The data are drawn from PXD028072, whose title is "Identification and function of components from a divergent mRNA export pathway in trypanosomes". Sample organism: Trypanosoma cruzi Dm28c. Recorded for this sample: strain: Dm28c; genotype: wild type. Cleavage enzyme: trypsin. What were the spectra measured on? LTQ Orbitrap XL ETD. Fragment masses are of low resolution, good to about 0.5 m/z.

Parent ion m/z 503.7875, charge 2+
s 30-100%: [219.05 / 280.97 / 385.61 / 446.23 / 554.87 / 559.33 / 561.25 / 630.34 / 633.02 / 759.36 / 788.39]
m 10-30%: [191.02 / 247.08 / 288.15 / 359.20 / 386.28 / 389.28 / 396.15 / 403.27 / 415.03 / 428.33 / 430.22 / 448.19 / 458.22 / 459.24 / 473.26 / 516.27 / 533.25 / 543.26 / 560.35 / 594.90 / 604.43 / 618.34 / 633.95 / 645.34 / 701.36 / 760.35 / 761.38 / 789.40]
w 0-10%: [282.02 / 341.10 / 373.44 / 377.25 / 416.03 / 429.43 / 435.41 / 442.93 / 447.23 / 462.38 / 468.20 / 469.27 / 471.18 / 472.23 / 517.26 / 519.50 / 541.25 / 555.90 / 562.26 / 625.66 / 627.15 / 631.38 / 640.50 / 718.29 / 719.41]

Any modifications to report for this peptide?
No.

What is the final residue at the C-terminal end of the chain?
Arginine, written R.

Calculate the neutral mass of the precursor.
The expression (m/z − 1.00728) × 2 evaluates to 1005.560 Da.

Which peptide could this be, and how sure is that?
AFSAALGTLR [almost certain, 99%]

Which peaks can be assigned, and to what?
y4 = 446.23, y5 = 559.33, y8 = 788.39, b6 = 561.25, y6 = 630.34, b2 = 219.05, y2 = 288.15, b6-H2O = 543.26, y7 or b8-H2O = 701.36, b5 = 448.19, y3 = 389.28, b4-H2O = 359.20, b7 = 618.34, y8 isotope = 789.40, a2 = 191.02, y5 isotope = 560.35, y4 isotope = 447.23, y5-H2O = 541.25, y6 isotope = 631.38, b6 isotope = 562.26, y9^2+ = 468.20, b4 = 377.25

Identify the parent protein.
Letm1 RBD domain-containing protein (TCDM_04265, V5DI32), residues 123 to 132.

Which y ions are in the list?
y2, y3, y4, y5, y6, y8 and y9.

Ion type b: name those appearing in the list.
b2, b4, b5, b6 and b7.